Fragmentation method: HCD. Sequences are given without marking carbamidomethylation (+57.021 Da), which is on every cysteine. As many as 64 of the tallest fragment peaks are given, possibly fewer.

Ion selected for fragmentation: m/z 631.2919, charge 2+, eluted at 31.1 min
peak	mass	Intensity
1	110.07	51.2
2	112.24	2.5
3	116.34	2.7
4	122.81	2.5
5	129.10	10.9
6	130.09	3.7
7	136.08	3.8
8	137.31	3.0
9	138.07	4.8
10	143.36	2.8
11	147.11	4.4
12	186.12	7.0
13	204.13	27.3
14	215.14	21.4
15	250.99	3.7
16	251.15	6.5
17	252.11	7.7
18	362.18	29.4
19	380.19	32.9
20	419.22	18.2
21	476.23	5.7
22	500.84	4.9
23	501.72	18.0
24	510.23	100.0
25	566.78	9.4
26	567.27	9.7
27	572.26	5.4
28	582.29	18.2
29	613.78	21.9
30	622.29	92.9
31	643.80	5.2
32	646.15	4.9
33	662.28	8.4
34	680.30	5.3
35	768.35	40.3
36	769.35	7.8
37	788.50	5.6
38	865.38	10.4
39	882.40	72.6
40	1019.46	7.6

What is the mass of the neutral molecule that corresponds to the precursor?
With 1.00728 as the proton mass, (m/z − 1.00728) × 2 = 1260.569 Da.

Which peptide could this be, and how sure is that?
ELHNGEYSQGK
Probability correct: 0.99

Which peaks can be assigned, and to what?
510.23 y9(2+), 622.29 precursor-H2O(2+), 882.40 y8, 110.07 imm(H), 768.35 y7, 380.19 b3, 362.18 b3-H2O, 204.13 y2, 215.14 a2, 582.29 y5, 419.22 y4, 501.72 y9-NH3(2+), 129.10 y1-H2O, 865.38 y8-NH3, 567.27 y10(2+) 13C, 566.78 y10(2+), 662.28 b6-H2O, 252.11 HN internal, 1019.46 y9, 186.12 y2-H2O, 251.15 LH internal, 476.23 b4-H2O, 680.30 b6, 147.11 y1, 136.08 imm(Y), 130.09 y1-NH3

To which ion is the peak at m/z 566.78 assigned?
m/z 566.78 = y10(2+); the last 10 residues (LHNGEYSQGK), charge 2+.

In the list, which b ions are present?
b3 and b6.

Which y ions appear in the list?
y1, y2, y4, y5, y7, y8, y9 and y10.